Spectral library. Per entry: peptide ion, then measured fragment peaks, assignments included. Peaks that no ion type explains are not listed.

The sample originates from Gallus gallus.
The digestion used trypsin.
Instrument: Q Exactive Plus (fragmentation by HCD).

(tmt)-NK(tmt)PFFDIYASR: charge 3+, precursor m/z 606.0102
(136.08, 14) = immonium Y
(175.12, 15) = y1
(230.17, 100) = whole tag
(344.21, 9) = b1
(351.24, 11) = b2++
(600.00, 8) = prec-H2O+++
(604.35, 53) = b6++
(609.33, 24) = y5
(660.89, 19) = b7++
(742.43, 9) = b8++
(1115.55, 17) = y9
Match confidence: confident, 99%